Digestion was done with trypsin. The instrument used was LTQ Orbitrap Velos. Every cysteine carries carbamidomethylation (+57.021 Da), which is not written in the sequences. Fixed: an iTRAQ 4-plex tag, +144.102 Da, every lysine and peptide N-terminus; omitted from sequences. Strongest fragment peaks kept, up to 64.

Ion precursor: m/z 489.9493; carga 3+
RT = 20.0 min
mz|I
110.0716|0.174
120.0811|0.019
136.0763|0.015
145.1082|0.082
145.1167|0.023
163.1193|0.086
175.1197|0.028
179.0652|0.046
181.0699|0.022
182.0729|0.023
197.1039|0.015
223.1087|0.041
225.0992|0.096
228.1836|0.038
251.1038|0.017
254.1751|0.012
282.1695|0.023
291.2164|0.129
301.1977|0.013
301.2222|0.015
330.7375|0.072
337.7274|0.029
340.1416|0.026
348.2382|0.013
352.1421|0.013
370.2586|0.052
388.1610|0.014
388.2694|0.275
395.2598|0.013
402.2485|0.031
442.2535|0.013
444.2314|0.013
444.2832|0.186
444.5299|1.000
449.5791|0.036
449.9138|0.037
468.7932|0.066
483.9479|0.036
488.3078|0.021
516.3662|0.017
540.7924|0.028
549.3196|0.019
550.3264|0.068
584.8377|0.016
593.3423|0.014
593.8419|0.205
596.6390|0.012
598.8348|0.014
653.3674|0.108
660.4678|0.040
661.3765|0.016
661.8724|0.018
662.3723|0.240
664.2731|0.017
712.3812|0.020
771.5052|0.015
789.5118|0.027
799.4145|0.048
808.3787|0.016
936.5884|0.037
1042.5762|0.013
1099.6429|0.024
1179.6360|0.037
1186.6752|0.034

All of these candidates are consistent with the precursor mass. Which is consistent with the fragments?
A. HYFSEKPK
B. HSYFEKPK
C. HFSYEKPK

Choose B, HSYFEKPK.

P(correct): 0.99
Ions assigned:
ion	m/z
y1	291.2164
y2	388.2694
y3	660.4678
y3(2+)	330.7375
y4	789.5118
y4(2+)	395.2598
y5	936.5884
y5(2+)	468.7932
y6	1099.6429
y6(2+)	550.3264
y7	1186.6752
y7(2+)	593.8419
b1	282.1695
b5	808.3787
b6(2+)	540.7924
y2-H2O	370.2586
y4-H2O	771.5052
y7-H2O(2+)	584.8377
a1	254.1751
precursor-H2O(3+)	483.9479
int. FEK	549.3196
int. YFEK	712.3812
Imm-H	110.0716
Imm-F	120.0811
Imm-Y	136.0763
intact tag	145.1082